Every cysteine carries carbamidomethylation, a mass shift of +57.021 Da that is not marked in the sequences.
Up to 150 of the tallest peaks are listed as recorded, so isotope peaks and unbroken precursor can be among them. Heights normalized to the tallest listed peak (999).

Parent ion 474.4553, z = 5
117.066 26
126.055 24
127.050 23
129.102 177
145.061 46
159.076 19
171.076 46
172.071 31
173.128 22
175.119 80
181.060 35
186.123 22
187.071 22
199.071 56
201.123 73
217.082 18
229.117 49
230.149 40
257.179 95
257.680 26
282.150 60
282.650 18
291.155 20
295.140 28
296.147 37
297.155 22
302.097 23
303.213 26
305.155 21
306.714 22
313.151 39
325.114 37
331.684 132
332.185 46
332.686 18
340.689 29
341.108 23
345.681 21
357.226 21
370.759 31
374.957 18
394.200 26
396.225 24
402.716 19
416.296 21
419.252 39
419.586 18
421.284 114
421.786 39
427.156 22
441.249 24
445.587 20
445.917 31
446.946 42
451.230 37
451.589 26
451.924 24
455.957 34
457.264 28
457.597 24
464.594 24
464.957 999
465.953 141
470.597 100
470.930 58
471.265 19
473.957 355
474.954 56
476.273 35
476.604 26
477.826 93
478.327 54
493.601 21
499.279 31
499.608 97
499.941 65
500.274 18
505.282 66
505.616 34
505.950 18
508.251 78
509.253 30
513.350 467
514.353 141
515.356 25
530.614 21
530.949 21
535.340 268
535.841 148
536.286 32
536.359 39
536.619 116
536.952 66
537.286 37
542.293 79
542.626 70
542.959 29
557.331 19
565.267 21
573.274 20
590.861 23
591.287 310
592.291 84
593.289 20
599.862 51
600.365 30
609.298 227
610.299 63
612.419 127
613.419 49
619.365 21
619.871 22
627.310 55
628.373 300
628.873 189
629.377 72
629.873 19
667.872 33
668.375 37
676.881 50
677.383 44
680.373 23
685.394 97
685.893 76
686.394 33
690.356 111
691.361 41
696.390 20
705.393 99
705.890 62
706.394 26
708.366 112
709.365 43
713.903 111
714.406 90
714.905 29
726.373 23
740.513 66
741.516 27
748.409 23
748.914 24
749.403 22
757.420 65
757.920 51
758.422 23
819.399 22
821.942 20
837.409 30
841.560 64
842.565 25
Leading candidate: EGKPGGTVESGNGEDLTKVPLKR
P(correct): 99%
PTMs: none
Calculated monoisotopic mass: 2367.2394 Da
Precursor error: +0.3 ppm
Protein match: Lariat debranching enzyme (DBR1, Q9UK59)
Protein's organism: Homo sapiens
Precursor neutral mass: 2367.240 Da
Residues whose order the peaks leave open: E1-G2, K3-T7
Fragment annotation:
| m/z | ion |
|---|---|
| 513.35 | y4 |
| 628.37 | y11^2 |
| 535.34 | y9^2 |
| 609.30 | b7-18 |
| 628.87 | y11^2 isotope |
| 535.84 | y9^2 isotope |
| 514.35 | y4 isotope |
| 612.42 | y5 |
| 421.28 | y7^2 |
| 708.37 | b8-18 |
| 713.90 | y13^2 |
| 705.39 | y13-17^2 |
| 685.39 | y12^2 |
| 257.18 | y4^2 |
| 477.83 | y8^2 |
| 714.41 | y13^2 isotope |
| 175.12 | y1 |
| 508.25 | b6-18 |
| 685.89 | y12^2 isotope |
| 201.12 | int. TV |
| 629.38 | y11^2 2nd isotope |
| 740.51 | y6 |
| 505.28 | y14^3 |
| 757.42 | y14^2 |
| 841.56 | y7 |
| 610.30 | b7-18 isotope |
| 705.89 | y13-17^2 isotope |
| 199.07 | int. ES-18 |
| 627.31 | b7 |
| 478.33 | y8^2 isotope |
| 599.86 | y10^2 |
| 757.92 | y14^2 isotope |
| 676.88 | y12-17^2 |
| 229.12 | int. VE |
| 613.42 | y5 isotope |
| 145.06 | int. SG |
| 677.38 | y12-17^2 isotope |
| 709.37 | b8-18 isotope |
| 230.15 | int. TK |
| 421.79 | y7^2 isotope |
| 313.15 | int. PGGT |
| 419.25 | y11^3 |
| 451.23 | b5-18 |
| 476.27 | y13^3 |
| 505.62 | y14^3 isotope |
| 686.39 | y12^2 2nd isotope |
| 370.76 | y6^2 |
| 172.07 | int. GN |
| 837.41 | b9-18 |
| 509.25 | b6-18 isotope |
| 600.37 | y10^2 isotope |
| 714.91 | y13^2 2nd isotope |
| 457.26 | y12^3 |
| 741.52 | y6 isotope |
| 257.68 | y4^2 isotope |
| 117.07 | int. SG-28 |
| 706.39 | y13-17^2 2nd isotope |
| 303.21 | y2 |
| 476.60 | y13^3 isotope |
| 842.57 | y7 isotope |
| 515.36 | y4 2nd isotope |
| 748.91 | y14-17^2 |
| 457.60 | y12^3 isotope |
| 590.86 | y10-18^2 |
| 726.37 | b8 |
| 127.05 | int. SG-18 |
| 748.41 | y14-18^2 |
| 758.42 | y14^2 2nd isotope |
| 302.10 | int. GED |
| 186.12 | int. GK |
| 619.87 | y11-18^2 isotope |
| 297.16 | b3-18 |
| 306.71 | y5^2 |
| 187.07 | b2 |
| 173.13 | int. TV-28 |
| 305.16 | b7-18^2 |
| 619.37 | y11-18^2 |
| 357.23 | y9^3 |
| 416.30 | y3 |
| 821.94 | y15^2 |
| 629.87 | y11^2 3rd isotope |
| 159.08 | a2 |
| 217.08 | int. ES |
| 505.95 | y14^3 2nd isotope |
| 419.59 | y11^3 isotope |

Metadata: The sample derives from Homo sapiens. The protein sample was treated with trypsin for digestion. Fragmentation was done with HCD.